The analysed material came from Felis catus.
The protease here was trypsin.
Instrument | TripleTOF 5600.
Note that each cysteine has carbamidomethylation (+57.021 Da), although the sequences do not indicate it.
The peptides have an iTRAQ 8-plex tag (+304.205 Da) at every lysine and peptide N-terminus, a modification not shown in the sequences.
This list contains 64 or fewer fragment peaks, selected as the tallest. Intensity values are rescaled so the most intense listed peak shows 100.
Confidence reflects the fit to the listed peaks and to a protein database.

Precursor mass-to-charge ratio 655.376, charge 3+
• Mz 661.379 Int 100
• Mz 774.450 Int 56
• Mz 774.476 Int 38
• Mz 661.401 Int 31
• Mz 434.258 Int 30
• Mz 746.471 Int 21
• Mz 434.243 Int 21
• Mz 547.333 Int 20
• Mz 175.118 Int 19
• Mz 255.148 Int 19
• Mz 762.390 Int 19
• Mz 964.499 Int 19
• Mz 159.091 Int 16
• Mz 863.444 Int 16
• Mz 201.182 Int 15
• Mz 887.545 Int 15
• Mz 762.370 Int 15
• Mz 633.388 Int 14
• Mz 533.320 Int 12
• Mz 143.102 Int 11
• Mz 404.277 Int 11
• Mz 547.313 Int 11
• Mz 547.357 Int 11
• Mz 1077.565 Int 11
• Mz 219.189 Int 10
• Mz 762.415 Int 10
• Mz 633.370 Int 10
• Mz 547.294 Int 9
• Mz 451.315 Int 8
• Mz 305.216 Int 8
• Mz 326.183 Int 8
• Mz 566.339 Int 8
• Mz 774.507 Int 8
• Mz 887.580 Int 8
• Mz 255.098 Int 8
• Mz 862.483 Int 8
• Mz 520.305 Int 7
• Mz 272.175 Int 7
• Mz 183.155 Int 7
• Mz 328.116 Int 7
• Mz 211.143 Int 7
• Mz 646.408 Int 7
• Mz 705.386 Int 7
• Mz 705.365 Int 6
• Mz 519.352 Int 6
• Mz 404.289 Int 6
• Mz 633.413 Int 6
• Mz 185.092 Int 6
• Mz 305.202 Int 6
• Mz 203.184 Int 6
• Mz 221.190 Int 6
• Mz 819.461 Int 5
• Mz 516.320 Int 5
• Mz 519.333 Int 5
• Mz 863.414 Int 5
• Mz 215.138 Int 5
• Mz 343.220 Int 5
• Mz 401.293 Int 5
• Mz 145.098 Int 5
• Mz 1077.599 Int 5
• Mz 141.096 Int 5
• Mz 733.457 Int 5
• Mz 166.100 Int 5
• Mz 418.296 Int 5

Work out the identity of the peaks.
| m/z | ion |
|---|---|
| 175.118 | y1 +R |
| 272.175 | y2 +P |
| 547.294 | y5 +GFA |
| 705.365 | y7 +GT |
| 762.390 | y8 +G |
| 863.444 | y9 +T |
| 964.499 | y10 +T |
| 1077.565 | y11 +L |
| 434.258 | b1 +E |
| 547.333 | b2 +L |
| 661.379 | b3 +N |
| 774.476 | b4 +L |
| 887.545 | b5 +I |
| 255.148 | y2-NH3 |
| 326.183 | y3-NH3 |
| 519.352 | a2 |
| 633.388 | a3 |
| 746.471 | a4 |
| 215.138 | int(LT) |

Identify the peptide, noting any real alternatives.
#1 ELNLILTTGGTGFAPR | very high

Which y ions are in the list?
y1, y2, y5, y7, y8, y9, y10 and y11.

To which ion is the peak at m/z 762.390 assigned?
m/z 762.390 corresponds to y8, i.e. the last 8 residues (GGTGFAPR), charge 1+.

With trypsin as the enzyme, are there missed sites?
Zero.